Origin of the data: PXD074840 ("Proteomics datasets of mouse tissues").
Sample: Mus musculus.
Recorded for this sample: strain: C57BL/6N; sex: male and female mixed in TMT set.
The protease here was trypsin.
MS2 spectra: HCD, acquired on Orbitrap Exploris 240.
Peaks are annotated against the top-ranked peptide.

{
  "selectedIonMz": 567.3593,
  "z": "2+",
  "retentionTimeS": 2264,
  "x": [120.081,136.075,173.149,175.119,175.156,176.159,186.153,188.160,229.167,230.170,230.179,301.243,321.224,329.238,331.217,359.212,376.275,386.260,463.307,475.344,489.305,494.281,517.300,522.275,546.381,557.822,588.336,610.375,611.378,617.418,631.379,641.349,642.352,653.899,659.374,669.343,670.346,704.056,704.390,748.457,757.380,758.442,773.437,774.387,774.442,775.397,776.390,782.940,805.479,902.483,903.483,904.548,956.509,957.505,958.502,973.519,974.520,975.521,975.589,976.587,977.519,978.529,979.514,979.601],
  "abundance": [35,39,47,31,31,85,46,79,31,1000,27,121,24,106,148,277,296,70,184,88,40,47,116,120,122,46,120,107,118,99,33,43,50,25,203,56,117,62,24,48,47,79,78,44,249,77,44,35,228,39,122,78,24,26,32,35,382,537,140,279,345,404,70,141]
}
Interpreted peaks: y1 +K[TMT6plex] 376.275 | y2 +V 475.344 | y3 +A 546.381 | y4 +A 617.418 | y5 +M 748.457 | y6 +G 805.479 | b1 +[TMT6plex]-V 329.238 | b2 +G 386.260 | b3 +M 517.300 | b4 +A 588.336 | b5 +A 659.374 | b6 +V 758.442 | a1 301.243 | a3 489.305 | a5 631.379 | cleaved tag 230.170
Peptide: [TMT6plex]-VGMAAVK[TMT6plex]
Conf.: high, 99%
Modified residues: a TMT 6/10/11-plex tag on the N-terminus and a TMT 6/10/11-plex tag on K7
Monoisotopic mass: 1132.7044 Da
Error: -0.3 ppm
Share of listed intensity explained: 35%
Bond coverage: 6 of 6
Source protein: Long-chain fatty acid transport protein 5 (Slc27a5, Q4LDG0)
Organism: Mus musculus
Observed mass: 1132.704 Da